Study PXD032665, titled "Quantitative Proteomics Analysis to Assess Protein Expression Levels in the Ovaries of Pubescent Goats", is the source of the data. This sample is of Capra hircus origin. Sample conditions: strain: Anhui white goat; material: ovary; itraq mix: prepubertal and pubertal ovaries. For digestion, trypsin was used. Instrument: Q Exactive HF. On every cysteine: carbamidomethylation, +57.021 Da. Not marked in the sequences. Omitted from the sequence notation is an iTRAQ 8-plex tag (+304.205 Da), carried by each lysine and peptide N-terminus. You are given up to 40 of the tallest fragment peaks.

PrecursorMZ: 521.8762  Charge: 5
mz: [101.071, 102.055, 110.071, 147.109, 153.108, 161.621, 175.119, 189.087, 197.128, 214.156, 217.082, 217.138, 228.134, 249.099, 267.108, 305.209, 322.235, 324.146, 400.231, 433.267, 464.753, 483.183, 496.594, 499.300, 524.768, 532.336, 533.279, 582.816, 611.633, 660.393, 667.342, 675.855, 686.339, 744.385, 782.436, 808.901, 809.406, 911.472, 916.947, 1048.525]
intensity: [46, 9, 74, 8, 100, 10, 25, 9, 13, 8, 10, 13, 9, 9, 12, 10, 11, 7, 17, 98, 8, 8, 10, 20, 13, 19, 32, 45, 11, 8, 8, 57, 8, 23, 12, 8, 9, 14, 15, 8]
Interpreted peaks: immonium Q at 101.07 | immonium E at 102.06 | immonium H at 110.07 | y1 at 175.12 | int. SE-CO at 189.09 | int. PV at 197.13 | int. SE at 217.08 | int. VQ at 228.13 | int. EH-H2O at 249.10 | int. EH at 267.11 | int. HW at 324.15 | y7^2 at 400.23 | b1 at 433.27 | y8^2 at 464.75 | int. SEEH at 483.18 | y12^3 at 496.59 | y4 at 499.30 | y9-NH3^2 at 524.77 | b2 at 532.34 | y9^2 at 533.28 | y10^2 at 582.82 | y15^3 at 611.63 | b3 at 660.39 | y11-NH3^2 at 667.34 | y11^2 at 675.86 | y12^2 at 744.39 | y7-NH3 at 782.44 | y13^2 at 808.90 | y13^2+i at 809.41 | y8-NH3 at 911.47 | y15^2 at 916.95 | y9-NH3 at 1048.53
Ranked matches: {"QVQLSEEHWVHESGRPVQR": "confident, 99%"}
Mods: only the fixed ones | Formula: C106[13C]7H177N36[15N]O34 | Calculated mass: 2604.3464 Da | Intensity explained: 80% | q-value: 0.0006 | Precursor neutral mass: 2604.345 Da | Order taken from the database: S5-E6, S13-R15, P16-Q18